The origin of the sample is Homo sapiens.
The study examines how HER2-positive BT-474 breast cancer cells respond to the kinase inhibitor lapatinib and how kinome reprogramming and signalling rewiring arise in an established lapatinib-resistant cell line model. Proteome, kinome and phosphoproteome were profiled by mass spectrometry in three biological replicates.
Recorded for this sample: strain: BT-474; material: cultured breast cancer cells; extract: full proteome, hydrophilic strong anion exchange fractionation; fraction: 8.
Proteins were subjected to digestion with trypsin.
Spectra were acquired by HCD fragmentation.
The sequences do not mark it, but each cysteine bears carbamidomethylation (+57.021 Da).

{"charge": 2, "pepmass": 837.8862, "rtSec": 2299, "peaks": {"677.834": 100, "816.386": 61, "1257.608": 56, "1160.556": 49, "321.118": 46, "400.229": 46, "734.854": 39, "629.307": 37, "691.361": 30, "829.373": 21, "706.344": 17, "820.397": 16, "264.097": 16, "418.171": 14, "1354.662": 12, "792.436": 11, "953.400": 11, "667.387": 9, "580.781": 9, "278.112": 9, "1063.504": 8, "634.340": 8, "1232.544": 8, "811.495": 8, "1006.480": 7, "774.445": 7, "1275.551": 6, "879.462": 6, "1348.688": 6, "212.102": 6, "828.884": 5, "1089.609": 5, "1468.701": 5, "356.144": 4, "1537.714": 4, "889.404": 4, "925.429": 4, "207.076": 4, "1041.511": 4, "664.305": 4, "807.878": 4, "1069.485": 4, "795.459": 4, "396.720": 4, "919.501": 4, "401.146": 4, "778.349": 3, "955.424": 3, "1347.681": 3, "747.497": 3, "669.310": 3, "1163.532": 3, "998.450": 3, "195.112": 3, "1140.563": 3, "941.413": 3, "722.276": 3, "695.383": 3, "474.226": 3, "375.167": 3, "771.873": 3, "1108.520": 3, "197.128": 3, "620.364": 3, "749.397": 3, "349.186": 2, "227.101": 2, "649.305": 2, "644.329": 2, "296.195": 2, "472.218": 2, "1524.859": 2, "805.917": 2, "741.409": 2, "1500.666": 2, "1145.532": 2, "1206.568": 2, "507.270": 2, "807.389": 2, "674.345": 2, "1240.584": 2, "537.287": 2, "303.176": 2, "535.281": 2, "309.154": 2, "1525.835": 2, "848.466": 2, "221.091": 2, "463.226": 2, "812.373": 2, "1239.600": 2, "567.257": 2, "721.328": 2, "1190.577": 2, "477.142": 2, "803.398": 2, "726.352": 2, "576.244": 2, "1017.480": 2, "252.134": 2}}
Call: (+43.01)-YGGPPPGWEGPHPQR (very strong, 99%)
PTMs: carbamylation on the N-terminus; Formula: C76H103N23O21; Precursor mass error: -7.2 ppm; Organism: Homo sapiens; Measured neutral mass: 1673.758 Da; Residues whose order the peaks leave open: none
Peak identities:
195.11  int PP
207.08  b1
212.10  int GGP
252.13  int GPP
264.10  b2
303.18  y2
309.15  int GGPP
321.12  b3
349.19  int GPPP
400.23  y3
418.17  b4
537.29  y4
567.26  int PPGWE
580.78  y10(2+)
629.31  y11(2+)
634.34  y5
664.31  int PPPGWE
677.83  y12(2+)
691.36  y6
706.34  y13(2+)
734.85  y14(2+)
820.40  y7
828.88  precursor-H2O(2+)
829.37  precursor-NH3(2+)
1006.48  y8
1063.50  y9
1160.56  y10
1239.60  y11-H2O
1240.58  y11-NH3
1257.61  y11
1275.55  b12
1354.66  y12
1468.70  y14
1500.67  b14